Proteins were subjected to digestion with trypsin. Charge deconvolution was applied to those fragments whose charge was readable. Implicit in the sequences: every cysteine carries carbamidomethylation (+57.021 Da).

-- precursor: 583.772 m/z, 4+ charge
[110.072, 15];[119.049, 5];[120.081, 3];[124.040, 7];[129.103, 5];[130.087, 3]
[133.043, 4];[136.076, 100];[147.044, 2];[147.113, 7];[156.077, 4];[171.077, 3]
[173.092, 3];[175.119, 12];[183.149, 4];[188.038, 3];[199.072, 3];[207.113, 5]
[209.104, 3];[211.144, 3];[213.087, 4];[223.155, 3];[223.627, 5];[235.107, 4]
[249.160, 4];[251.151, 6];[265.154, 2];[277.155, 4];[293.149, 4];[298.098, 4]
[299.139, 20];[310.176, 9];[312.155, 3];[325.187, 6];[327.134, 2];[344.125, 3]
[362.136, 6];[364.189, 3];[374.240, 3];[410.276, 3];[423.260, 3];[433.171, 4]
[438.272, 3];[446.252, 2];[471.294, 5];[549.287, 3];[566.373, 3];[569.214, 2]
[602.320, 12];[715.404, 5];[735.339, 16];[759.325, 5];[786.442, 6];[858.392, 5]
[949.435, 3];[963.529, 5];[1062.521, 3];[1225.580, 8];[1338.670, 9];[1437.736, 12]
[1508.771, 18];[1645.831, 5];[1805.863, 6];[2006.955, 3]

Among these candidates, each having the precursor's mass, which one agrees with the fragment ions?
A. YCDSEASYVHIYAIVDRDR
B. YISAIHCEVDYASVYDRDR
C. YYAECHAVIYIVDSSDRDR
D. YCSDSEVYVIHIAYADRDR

YYAECHAVIYIVDSSDRDR, listed as C. The number of matched b and y ions is 3 for A, 6 for B, 14 for C and 3 for D.

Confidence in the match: high
Annotation:
110.072 imm H
133.043 imm C(cam)
136.076 imm Y
175.119 y(1)
207.113 int(YA-CO)
209.104 int(HA)
223.627 y(3)++
235.107 int(YA)
249.160 int(IY-CO)
277.155 int(IY)
298.098 int(CH)
299.139 a(2)
327.134 b(2)
446.252 y(3)
549.287 y(14)+++
735.339 y(6)
949.435 y(8)
1062.521 y(9)
1225.580 y(10)
1338.670 y(11)
1437.736 y(12)
1508.771 y(13)
1645.831 y(14)
1805.863 y(15)